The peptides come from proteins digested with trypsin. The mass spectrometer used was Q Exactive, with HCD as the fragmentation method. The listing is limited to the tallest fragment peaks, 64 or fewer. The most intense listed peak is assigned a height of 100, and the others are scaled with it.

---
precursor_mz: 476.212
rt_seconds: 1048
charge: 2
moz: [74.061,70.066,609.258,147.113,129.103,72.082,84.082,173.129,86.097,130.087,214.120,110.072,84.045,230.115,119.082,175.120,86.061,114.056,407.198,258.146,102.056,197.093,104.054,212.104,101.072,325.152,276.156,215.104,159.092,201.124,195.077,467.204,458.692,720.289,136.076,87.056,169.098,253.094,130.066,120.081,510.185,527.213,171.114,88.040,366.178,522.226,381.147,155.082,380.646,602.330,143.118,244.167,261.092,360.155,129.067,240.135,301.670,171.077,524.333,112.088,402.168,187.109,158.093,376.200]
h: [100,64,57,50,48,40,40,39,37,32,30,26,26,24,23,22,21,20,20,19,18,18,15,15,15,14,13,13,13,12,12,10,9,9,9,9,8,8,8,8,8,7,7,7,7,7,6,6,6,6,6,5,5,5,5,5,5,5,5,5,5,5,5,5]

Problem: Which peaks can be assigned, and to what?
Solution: immonium T 74.061, immonium E-H2O 84.045, immonium K-NH3 84.082, a1 86.061, immonium D 88.040, immonium Q 101.072, immonium E 102.056, immonium M 104.054, b1 114.056, y1-H2O 129.103, y1-NH3 130.087, y1 147.113, a2 187.109, b2-H2O 197.093, b2 215.104, y2-H2O 258.146, y2 276.156, b3-H2O 325.152, y6-H2O^2 360.155, y3 407.198, prec-H2O^2 467.204, y4 522.226, b5-H2O 527.213, y5 609.258, y6-NH3 720.289

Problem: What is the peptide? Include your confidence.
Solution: [Acetyl]-ATQSDMEK
Confidence: 99%
Also possible: none in contention

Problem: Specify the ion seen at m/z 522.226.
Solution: The peak at m/z 522.226 belongs to y4, i.e. the last 4 residues (DMEK), charge 1+.

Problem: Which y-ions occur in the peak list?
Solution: y1, y2, y3, y4 and y5.

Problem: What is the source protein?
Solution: EZH inhibitory protein (EZHIP, Q86X51), residues 2 to 9.